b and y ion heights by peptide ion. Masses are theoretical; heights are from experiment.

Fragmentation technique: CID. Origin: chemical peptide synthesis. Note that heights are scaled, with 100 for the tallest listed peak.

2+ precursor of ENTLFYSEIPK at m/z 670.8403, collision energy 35
244.17	33	y2
345.14	5	b3
357.25	8	y3
458.22	7	b4
486.29	7	y4
549.30	3	y9++
573.32	48	y5
605.29	9	b5
606.32	3	y10++
736.39	96	y6
768.36	5	b6
855.39	3	b7
883.46	100	y7
984.43	4	b8
996.54	16	y8
1097.59	38	y9

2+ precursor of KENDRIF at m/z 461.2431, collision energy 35
166.09	6	y1
258.14	3	b2
279.17	3	y2
322.16	19	b5++
372.19	1	b3
378.70	17	b6++
397.20	6	y6++
435.27	32	y3
487.21	16	b4
550.30	8	y4
643.32	5	b5
664.34	68	y5
756.40	2	b6
793.38	100	y6

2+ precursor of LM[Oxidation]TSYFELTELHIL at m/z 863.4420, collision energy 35
245.19	2	y2
261.13	13	b2
362.17	18	b3
382.24	23	y3
419.76	1	y7++
495.33	21	y4
557.81	3	y9++
612.27	18	b5
624.37	48	y5
682.86	1	y11++
725.42	70	y6
733.38	10	y12++
741.35	96	b12++
759.34	10	b6
797.89	100	b13++
806.90	14	y13++
838.50	44	y7
888.38	13	b7
967.55	49	y8
1001.46	19	b8
1102.51	23	b9
1114.61	83	y9
1231.56	9	b10
1277.68	37	y10
1344.64	15	b11
1364.71	25	y11
1465.76	66	y12
1481.70	7	b12